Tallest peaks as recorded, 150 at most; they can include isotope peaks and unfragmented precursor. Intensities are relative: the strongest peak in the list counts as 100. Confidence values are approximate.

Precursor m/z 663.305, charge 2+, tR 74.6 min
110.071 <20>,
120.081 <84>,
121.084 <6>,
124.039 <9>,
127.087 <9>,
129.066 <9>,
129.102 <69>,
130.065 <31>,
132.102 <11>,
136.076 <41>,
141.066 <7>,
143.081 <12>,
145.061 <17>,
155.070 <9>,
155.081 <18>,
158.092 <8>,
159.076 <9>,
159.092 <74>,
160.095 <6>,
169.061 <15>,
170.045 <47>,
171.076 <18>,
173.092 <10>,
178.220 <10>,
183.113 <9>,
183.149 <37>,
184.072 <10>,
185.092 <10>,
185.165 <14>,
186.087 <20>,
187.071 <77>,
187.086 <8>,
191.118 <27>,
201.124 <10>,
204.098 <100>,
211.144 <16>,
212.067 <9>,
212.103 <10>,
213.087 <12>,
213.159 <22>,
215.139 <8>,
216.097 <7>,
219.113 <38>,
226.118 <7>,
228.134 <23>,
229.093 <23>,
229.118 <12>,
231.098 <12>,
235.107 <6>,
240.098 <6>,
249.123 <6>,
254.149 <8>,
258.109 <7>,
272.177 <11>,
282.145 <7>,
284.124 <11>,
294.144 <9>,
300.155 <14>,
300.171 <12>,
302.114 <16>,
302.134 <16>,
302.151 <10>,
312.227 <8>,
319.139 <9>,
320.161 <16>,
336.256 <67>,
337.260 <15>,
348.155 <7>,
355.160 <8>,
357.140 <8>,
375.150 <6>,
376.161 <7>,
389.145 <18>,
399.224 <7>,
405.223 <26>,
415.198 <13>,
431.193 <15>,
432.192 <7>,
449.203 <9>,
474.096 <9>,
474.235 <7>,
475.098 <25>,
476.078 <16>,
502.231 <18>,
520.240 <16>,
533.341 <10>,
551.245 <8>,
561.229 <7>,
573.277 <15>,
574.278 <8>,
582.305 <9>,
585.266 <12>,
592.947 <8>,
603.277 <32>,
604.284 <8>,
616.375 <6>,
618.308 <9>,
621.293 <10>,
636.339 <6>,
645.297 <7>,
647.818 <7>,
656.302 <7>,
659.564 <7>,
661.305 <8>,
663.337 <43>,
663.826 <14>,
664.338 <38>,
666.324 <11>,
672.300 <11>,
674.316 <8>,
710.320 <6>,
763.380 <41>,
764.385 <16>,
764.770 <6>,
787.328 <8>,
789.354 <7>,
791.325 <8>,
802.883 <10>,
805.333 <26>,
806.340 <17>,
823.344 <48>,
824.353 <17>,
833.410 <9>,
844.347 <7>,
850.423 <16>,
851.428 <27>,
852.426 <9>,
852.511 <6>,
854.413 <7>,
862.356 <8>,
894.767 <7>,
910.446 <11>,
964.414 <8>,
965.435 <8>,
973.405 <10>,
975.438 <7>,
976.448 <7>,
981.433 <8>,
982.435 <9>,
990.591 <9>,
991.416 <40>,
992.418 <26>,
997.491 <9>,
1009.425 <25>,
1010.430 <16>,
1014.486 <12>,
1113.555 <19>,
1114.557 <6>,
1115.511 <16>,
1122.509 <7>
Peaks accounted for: [(204.10, "y2"), (219.11, "b2"), (320.16, "b3"), (449.20, "b4"), (520.24, "b5"), (621.29, "b6"), (823.34, "b8"), (1009.43, "b9"), (1122.51, "b10"), (186.09, "y2-H2O"), (187.07, "y2-NH3"), (300.16, "y3-NH3"), (302.15, "b3-H2O"), (431.19, "b4-H2O"), (502.23, "b5-H2O"), (603.28, "b6-H2O"), (805.33, "b8-H2O"), (991.42, "b9-H2O"), (191.12, "a2"), (981.43, "a9"), (284.12, "int. ATE-H2O"), (302.13, "int. ATE"), (375.15, "int. ATSD"), (389.15, "int. SDW"), (415.20, "int. DWL"), (120.08, "imm(F)"), (159.09, "imm(W)"), (121.08, "imm(F) 13C"), (160.10, "imm(W) 13C"), (432.19, "b4-H2O 13C"), (604.28, "b6-H2O 13C"), (806.34, "b8-H2O 13C"), (824.35, "b8 13C"), (982.44, "a9 13C"), (992.42, "b9-H2O 13C"), (1010.43, "b9 13C")]
Assignment: FATEATSDWLNA (prob. 99%)
Mods: none | Protein's organism: Homo sapiens | Neutral mass: 1324.595 Da

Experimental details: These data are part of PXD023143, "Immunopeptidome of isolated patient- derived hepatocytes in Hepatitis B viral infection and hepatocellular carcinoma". The sample was prepared from Homo sapiens. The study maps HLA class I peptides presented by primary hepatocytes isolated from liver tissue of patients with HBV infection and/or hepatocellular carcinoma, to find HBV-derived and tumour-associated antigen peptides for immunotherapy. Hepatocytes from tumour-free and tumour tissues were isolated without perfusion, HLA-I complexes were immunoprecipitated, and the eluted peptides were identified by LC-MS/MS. The peptides under study were measured in the absence of a protease digestion step. Data were collected with HCD fragmentation on Orbitrap Fusion Lumos.